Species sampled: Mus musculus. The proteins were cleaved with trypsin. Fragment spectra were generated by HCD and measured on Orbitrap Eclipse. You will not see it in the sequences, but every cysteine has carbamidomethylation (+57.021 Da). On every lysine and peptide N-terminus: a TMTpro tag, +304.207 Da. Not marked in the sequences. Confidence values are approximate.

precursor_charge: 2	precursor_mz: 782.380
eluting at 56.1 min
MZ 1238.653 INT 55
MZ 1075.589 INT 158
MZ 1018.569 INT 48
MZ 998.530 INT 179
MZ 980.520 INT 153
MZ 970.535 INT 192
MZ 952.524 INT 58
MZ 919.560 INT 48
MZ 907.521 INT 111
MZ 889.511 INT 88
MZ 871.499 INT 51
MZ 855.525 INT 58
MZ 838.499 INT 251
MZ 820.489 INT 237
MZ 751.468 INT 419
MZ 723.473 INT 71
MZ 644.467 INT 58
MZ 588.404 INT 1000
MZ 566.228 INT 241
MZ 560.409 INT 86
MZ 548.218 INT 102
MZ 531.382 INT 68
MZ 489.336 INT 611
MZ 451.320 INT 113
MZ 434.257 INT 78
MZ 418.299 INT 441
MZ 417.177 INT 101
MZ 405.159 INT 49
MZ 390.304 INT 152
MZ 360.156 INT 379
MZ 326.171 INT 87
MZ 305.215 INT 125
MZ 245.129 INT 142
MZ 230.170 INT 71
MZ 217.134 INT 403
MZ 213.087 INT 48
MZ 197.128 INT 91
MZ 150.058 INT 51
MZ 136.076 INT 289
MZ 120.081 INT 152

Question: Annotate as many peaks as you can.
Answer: immonium F = 120.08, immonium Y = 136.08, y1 = 150.06, int. PF-CO = 217.13, int. PF = 245.13, whole tag = 305.22, int. PFD = 360.16, a1 = 390.30, int. CPF = 405.16, int. PFDG = 417.18, b1 = 418.30, b2 = 489.34, y5-H2O = 548.22, a3 = 560.41, y5 = 566.23, b3 = 588.40, a4 = 723.47, b4 = 751.47, b5-H2O = 820.49, b5 = 838.50, a6 = 970.54, b6-H2O = 980.52, b6 = 998.53

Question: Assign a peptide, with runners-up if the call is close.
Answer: {"IAVYSCPFDGM": 0.99}

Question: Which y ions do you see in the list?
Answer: y1 and y5.